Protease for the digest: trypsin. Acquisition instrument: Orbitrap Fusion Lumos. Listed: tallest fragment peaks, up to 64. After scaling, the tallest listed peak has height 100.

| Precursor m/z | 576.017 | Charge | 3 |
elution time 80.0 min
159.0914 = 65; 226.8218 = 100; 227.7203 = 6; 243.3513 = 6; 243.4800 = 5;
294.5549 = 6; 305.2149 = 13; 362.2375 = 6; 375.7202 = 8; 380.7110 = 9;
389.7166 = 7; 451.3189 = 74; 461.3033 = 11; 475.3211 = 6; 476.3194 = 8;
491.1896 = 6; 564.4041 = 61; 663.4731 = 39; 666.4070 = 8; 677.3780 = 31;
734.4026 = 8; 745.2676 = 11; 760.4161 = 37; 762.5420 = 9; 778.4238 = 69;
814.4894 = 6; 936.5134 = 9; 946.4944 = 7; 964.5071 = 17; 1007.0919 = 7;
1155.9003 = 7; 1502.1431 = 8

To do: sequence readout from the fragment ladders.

Neutral mass 1725.029 Da (precursor m/z 576.017, 3+).

From a start of water plus a proton (19.018), the y ions read from the C-terminal end:
y1 451.3189: +432.3011 = K(+304.21)
y2 564.4041: +113.0852 = L/I
y3 663.4731: +99.0690 = V
y4 762.5420: +99.0689 = V
Mass difference, last y ion to MH+: 963.49 = a stretch that the mass alone does not identify

The b ladder begins at 1.007 (a proton) and is read from the N-terminus:
b1 362.2375: +361.2302 = G with the terminal +304.21
b2 461.3033: +99.0658 = V
b4 677.3780: +216.0747 = a gap (could be C + L/I, or D + T, or E + S, in either order)
b5 778.4238: +101.0458 = T
b6 964.5071: +186.0833 = W

Putting the steps together: (tmtpro)-GV[216.0747]TWVVLK(tmtpro). This is not a full sequence. Leu and Ile weigh the same, so both are written L.

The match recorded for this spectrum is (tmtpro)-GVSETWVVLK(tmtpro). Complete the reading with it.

- SE: calculated 216.075, observed 216.0747
Calculated mass 1725.032 Da; observed 1725.029 Da.

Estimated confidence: 99%
Interpreted peaks: 451.3189 = y1 | 778.4238 = b5 | 159.0914 = imm W | 564.4041 = y2 | 663.4731 = y3 | 760.4161 = b5-H2O | 677.3780 = b4 | 964.5071 = b6 | 305.2149 = cleaved tag | 461.3033 = b2 | 936.5134 = a6 | 762.5420 = y4 | 946.4944 = b6-H2O | 362.2375 = b1